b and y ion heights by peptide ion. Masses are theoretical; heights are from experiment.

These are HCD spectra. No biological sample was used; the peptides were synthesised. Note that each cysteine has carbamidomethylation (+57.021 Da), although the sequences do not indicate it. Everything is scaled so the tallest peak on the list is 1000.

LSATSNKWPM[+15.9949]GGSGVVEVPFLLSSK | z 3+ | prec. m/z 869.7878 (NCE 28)
'147.11' '72' y1
'201.12' '247' b2
'234.14' '73' y2
'321.18' '150' y3
'373.21' '63' b4
'396.24' '50' y7^2
'434.26' '90' y4
'445.77' '62' y8^2
'547.34' '49' y5
'623.80' '50' b12^2
'695.82' '105' b14^2
'702.38' '132' b7
'745.36' '64' b15^2
'791.47' '1000' y7
'860.45' '289' y17^2
'888.46' '398' b8
'890.53' '217' y8
'953.49' '71' y18^2
'1019.58' '465' y9
'1118.65' '591' y10
'1168.60' '91' y22^2

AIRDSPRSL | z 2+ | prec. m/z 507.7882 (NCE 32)
'132.10' '100' y1
'185.13' '171' b2
'219.13' '261' y2
'320.67' '26' b6^2
'341.23' '134' b3
'375.24' '22' y3
'398.72' '659' b7^2
'415.73' '123' y7^2
'442.24' '209' b8^2
'456.26' '860' b4
'472.29' '247' y4
'543.29' '359' b5
'559.32' '1000' y5
'674.35' '487' y6

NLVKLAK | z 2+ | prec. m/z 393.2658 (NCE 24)
'147.11' '160' y1
'218.15' '95' y2
'228.13' '372' b2
'230.17' '2' y4^2
'279.70' '14' y5^2
'284.69' '11' b5^2
'327.20' '124' b3
'331.23' '179' y3
'336.24' '248' y6^2
'455.30' '9' b4
'459.33' '256' y4
'558.40' '1000' y5
'568.38' '64' b5
'639.42' '53' b6
'671.48' '110' y6

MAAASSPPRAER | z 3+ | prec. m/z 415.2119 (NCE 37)
'175.12' '790' y1
'203.08' '439' b2
'274.12' '154' b3
'314.68' '46' y5^2
'363.21' '401' y6^2
'375.20' '128' y3
'406.72' '165' y7^2
'450.24' '339' y8^2
'485.76' '560' y9^2
'521.28' '1000' y10^2
'556.79' '567' y11^2
'628.35' '60' y5
'725.41' '129' y6
'812.44' '50' y7
'899.47' '71' y8

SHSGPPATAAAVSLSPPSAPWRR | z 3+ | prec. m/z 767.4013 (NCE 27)
'225.10' '542' b2
'312.13' '138' b3
'369.15' '56' b4
'483.77' '30' y8^2
'918.00' '55' y18^2
'966.53' '312' y19^2
'966.53' '312' y8
'995.04' '516' y20^2
'1038.55' '1000' y21^2

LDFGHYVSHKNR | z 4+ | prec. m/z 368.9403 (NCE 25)
'175.12' '63' y1
'209.13' '15' y3^2
'229.12' '68' b2
'277.66' '86' y4^2
'289.16' '76' y2
'321.18' '76' y5^2
'347.52' '254' y8^3
'366.52' '318' y9^3
'370.71' '49' y6^2
'415.55' '637' y10^3
'417.26' '173' y3
'452.24' '264' y7^2
'453.89' '1000' y11^3
'520.77' '161' y8^2
'549.28' '638' y9^2
'554.32' '52' y4
'622.82' '21' y10^2
'641.35' '106' y5
'740.42' '78' y6
'903.48' '93' y7

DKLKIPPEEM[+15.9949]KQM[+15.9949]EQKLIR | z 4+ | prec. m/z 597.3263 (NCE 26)
'175.12' '34' y1
'244.13' '58' b2
'288.20' '10' y2
'299.70' '6' b5^2
'329.22' '33' y5^2
'348.23' '26' b6^2
'357.21' '45' b3
'396.75' '13' b7^2
'401.29' '18' y3
'446.24' '36' y10^3
'461.27' '19' b8^2
'485.31' '23' b4
'489.25' '27' y11^3
'525.80' '10' b9^2
'529.38' '17' y4
'531.29' '19' y8^2
'564.62' '23' y13^3
'595.34' '27' y9^2
'596.97' '1000' y14^3
'598.39' '60' b5
'634.67' '39' y15^3
'668.86' '28' y10^2
'677.36' '77' y16^3
'715.06' '91' y17^3
'733.38' '26' y11^2
'797.90' '28' y12^2
'846.43' '52' y13^2
'894.95' '76' y14^2

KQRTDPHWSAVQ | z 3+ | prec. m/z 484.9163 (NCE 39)
'147.08' '1000' y1
'246.14' '44' y2
'257.16' '17' b2
'315.17' '33' b5^2
'413.26' '34' b3
'432.23' '189' b7^2
'525.27' '89' b8^2
'568.78' '117' b9^2
'590.29' '56' y5
'604.30' '108' b10^2
'629.34' '659' b5
'863.45' '92' b7